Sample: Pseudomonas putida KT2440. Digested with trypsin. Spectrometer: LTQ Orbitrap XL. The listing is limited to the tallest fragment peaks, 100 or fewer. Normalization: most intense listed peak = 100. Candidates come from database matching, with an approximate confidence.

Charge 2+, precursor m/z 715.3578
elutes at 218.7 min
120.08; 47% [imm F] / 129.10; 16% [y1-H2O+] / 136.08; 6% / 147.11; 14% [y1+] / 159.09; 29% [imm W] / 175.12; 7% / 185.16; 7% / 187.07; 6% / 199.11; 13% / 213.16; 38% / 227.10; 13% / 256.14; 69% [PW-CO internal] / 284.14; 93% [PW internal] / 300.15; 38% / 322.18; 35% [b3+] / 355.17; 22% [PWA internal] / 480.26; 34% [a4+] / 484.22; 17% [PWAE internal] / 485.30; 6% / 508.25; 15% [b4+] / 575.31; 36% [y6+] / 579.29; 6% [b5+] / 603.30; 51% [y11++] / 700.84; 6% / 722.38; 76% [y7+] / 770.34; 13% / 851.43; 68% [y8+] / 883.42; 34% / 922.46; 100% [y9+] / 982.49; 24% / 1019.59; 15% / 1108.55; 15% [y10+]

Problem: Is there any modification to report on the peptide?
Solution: Yes, the following: cyclisation to pyroglutamate on the N-terminus.

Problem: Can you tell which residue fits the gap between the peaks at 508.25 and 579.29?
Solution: A gap of 71.04 fits alanine (A), residue mass 71.04.

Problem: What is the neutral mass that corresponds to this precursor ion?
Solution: Taking the proton mass 1.00728 off the m/z and then multiplying by 2 gives 1428.701 Da.

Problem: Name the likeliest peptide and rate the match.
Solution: [Gln->pyro-Glu]-QLPWAEFSGGQVK (99%)

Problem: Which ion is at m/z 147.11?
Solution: The ion at m/z 147.11 is y1+, corresponding to the last residue (K), charge 1+.

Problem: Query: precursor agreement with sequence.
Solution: m/z (calc) = 715.3592; error = -1.9 ppm.

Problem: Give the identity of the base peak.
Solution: Assignment for m/z 922.46: y9+, i.e. the last 9 residues (AEFSGGQVK), charge 1+.